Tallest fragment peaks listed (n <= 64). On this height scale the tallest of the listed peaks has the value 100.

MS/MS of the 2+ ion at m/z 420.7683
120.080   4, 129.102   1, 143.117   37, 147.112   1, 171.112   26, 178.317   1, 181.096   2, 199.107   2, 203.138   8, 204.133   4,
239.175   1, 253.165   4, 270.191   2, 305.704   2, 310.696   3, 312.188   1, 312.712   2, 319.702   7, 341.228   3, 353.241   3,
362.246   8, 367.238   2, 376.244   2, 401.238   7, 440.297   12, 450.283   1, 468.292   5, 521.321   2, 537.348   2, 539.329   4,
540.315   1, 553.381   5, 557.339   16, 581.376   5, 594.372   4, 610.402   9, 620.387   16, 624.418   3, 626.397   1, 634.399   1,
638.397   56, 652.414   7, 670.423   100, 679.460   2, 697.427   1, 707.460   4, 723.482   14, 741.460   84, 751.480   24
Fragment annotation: y2 (203.138) | y4 (401.238) | y5 (557.339) | y6 (670.423) | y7 (741.460) | b2 (171.112) | b4 (440.297) | b5 (537.348) | b6 (638.397) | b6++ (319.702) | b7 (751.480) | b7++ (376.244) | y5-H2O (539.329) | y5-NH3 (540.315) | y6-H2O (652.414) | b6-H2O (620.387) | b6-H2O++ (310.696) | b7-H2O++ (367.238) | a2 (143.117) | a6 (610.402) | a7 (723.482) | PT-H2O internal (181.096) | PT internal (199.107) | IR internal (270.191) | PTL internal (312.188) | AIR internal (341.228) | IRPT internal (468.292)
Ranked matches:
1. VAIRPTLA [secure, 99%]
Modified residues: none; Elemental formula: C38H69N11O10; Explained intensity: 88%; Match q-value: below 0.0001; Order not shown by the fragments: none

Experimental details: Species listed for the study: Yarrowia lipolytica and Rhodotorula toruloides. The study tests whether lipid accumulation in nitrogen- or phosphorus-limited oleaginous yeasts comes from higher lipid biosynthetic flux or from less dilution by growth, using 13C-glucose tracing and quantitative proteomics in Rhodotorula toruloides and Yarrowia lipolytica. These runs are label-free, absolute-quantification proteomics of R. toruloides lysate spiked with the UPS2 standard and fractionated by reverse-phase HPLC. Sample details: strain: IFO0880; material: cells; method: label-free data-dependent acquisition, Orbitrap Fusion Lumos. Enzymatic digestion was performed using trypsin. The experiment used HCD for fragmentation.